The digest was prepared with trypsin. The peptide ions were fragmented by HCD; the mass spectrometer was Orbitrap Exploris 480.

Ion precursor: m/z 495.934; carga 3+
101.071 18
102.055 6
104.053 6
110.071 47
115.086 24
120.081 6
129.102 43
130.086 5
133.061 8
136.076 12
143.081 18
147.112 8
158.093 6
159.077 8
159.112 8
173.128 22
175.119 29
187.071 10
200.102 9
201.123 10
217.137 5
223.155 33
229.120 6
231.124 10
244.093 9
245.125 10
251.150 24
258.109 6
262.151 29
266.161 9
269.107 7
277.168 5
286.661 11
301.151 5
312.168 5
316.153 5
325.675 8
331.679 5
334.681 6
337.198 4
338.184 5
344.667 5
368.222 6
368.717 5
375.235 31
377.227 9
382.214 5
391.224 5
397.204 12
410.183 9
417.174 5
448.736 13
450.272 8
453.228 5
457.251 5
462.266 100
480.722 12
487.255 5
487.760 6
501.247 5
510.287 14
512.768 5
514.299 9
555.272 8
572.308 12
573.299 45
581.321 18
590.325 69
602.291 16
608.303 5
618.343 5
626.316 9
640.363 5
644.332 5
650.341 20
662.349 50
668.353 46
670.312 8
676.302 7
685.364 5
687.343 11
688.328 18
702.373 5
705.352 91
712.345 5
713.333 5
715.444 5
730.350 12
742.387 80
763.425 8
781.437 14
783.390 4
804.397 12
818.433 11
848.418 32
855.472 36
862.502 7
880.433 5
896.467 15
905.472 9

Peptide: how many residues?
It contains 13 residues.

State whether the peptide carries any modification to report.
No, none to report.

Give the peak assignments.
175.119: y1 +R, 262.151: y2 +S, 375.235: y3 +L, 462.266: y4 +S, 590.325: y5 +Q, 705.352: y6 +D, 818.433: y7 +L, 905.472: y8 +S, 266.161: b2 +KH, 397.204: b3 +M, 510.287: b4 +L, 581.321: b5 +A, 668.353: b6 +S, 334.681: b6(2+), 781.437: b7 +L, 391.224: b7(2+), 896.467: b8 +D, 448.736: b8(2+), 512.768: b9(2+) +Q, 158.093: y1-NH3, 245.125: y2-NH3, 572.308: y5-H2O, 573.299: y5-NH3, 286.661: y5-H2O(2+), 687.343: y6-H2O, 688.328: y6-NH3, 344.667: y6-NH3(2+), 650.341: b6-H2O, 325.675: b6-H2O(2+), 763.425: b7-H2O, 382.214: b7-H2O(2+), 640.363: a6, 159.077: int AS, 173.128: int SL-CO, 201.123: int SL, 229.120: int LD, 244.093: int DQ, 269.107: int HM, 316.153: int SLD, 453.228: int HMLA, 101.071: Imm-Q, 104.053: Imm-M, 110.071: Imm-H

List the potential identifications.
  KHMLASLDQSLSR [99%]

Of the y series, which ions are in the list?
y1, y2, y3, y4, y5, y6, y7 and y8.